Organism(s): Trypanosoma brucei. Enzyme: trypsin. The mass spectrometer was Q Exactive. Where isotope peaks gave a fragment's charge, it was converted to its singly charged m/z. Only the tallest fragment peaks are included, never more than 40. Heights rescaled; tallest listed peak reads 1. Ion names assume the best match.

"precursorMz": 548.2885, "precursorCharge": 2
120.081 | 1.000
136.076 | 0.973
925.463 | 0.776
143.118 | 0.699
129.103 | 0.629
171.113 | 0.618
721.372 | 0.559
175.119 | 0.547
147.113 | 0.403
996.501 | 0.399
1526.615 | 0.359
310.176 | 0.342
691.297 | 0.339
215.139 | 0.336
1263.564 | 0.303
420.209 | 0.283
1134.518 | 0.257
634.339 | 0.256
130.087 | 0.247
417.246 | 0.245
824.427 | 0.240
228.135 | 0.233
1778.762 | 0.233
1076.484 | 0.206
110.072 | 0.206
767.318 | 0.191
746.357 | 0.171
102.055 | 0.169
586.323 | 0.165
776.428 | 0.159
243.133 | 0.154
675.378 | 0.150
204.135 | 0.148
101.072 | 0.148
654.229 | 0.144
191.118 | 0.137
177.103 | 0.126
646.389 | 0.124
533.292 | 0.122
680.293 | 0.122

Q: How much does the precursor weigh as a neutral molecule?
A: 1094.562 Da, calculated as (m/z − 1.00728) × 2.

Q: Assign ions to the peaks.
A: 147.113 y1; 204.135 y2; 420.209 y4; 533.292 y5; 634.339 y6; 721.372 y7; 925.463 y9; 996.501 y10; 171.113 b2; 228.135 b3; 129.103 y1-H2O; 130.087 y1-NH3; 143.118 a2; 215.139 internal TL; 102.055 imm. E; 120.081 imm. F

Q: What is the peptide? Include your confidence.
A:
1. VAGFSTLSEGK - confident

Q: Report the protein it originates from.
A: Uncharacterized protein (Tb08.29H22.750, Q57VZ8), residues 373 to 383.